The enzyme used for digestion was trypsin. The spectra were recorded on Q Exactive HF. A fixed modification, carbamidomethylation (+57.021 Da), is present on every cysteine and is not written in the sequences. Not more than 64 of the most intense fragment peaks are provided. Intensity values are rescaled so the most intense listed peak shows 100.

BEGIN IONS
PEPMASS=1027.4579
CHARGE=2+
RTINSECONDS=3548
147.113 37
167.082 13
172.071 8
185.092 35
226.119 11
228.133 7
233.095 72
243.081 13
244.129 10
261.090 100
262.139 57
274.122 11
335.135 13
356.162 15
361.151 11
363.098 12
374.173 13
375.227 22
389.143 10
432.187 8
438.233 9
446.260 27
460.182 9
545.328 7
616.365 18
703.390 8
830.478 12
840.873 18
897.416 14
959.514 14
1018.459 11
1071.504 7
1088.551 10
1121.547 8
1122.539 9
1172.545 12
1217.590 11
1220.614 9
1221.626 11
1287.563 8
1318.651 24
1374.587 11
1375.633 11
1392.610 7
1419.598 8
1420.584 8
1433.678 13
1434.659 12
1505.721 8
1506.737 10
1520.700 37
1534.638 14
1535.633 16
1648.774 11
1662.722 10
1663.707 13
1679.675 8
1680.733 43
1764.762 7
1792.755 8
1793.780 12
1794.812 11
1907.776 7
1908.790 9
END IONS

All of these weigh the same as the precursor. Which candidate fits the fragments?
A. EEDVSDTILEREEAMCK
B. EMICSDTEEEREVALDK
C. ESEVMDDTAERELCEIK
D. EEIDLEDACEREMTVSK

Choice B, EMICSDTEEEREVALDK. b and y ions with a match: 2 for A, 20 for B, 2 for C and 2 for D.

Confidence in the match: 99%
Fragment matches:
* 147.11 = y1
* 262.14 = y2
* 375.23 = y3
* 446.26 = y4
* 545.33 = y5
* 830.48 = y7
* 959.51 = y8
* 1088.55 = y9
* 1217.59 = y10
* 1318.65 = y11
* 1433.68 = y12
* 1520.70 = y13
* 1680.73 = y14
* 840.87 = y14^2
* 897.42 = y15^2
* 261.09 = b2
* 374.17 = b3
* 1679.68 = b14
* 1792.76 = b15
* 1907.78 = b16
* 244.13 = y2-H2O
* 1662.72 = y14-H2O
* 1663.71 = y14-NH3
* 243.08 = b2-H2O
* 356.16 = b3-H2O
* 233.10 = a2
* 1018.46 = precursor-H2O^2
* 274.12 = int(IC)
* 361.15 = int(ICS)
* 363.10 = int(CSD)
* 1908.79 = b16 13C